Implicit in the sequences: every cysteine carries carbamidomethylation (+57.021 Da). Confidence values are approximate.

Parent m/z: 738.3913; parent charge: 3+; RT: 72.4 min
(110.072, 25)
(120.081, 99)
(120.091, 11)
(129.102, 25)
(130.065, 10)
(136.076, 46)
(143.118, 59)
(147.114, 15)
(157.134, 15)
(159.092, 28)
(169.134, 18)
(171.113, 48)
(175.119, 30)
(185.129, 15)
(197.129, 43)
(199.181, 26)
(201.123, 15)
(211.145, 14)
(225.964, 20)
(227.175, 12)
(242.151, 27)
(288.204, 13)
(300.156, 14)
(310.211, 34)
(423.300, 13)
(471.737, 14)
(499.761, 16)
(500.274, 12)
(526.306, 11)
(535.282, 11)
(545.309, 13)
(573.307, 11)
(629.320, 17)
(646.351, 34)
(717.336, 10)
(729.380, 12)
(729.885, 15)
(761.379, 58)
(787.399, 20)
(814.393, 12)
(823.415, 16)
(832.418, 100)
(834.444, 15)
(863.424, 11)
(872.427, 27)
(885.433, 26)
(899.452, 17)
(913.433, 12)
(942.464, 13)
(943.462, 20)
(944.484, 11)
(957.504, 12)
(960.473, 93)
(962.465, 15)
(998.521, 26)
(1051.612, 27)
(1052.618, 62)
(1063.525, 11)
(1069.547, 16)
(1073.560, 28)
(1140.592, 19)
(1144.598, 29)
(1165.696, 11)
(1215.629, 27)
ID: AVESLEQQLAALQADTEQLR
Probability: 0.90
Elemental formula: C93H157N27O35
Theoretical neutral mass: 2212.1335 Da
Mass error: +8.4 ppm
Intensity explained: 49%
Neutral mass: 2212.152 Da
Residues the ladder does not order: A1-V2, S4-L5, E17-Q18
Labelled peaks:
143.118 a2
157.134 internal LA-CO
171.113 b2
175.119 y1
185.129 internal LA
201.123 internal SL
242.151 internal QL
288.204 y2
300.156 b3
471.737 y8-H2O(2+)
500.274 b5
545.309 y4
629.320 b6
646.351 y5
761.379 y6
832.418 y7
885.433 b8
942.464 y8-H2O
957.504 y17(2+)
960.473 y8
998.521 b9
1069.547 b10
1073.560 y9
1140.592 b11
1144.598 y10
1215.629 y11

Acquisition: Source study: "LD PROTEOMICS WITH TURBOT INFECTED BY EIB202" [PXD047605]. This one is from Scophthalmus maximus. Sample details: material: liver lipid droplets; time: 48 hours post-injection; treatment: PBS injection (control). The digesting enzyme was trypsin. For these measurements the instrument was Q Exactive HF and fragmentation was done by HCD.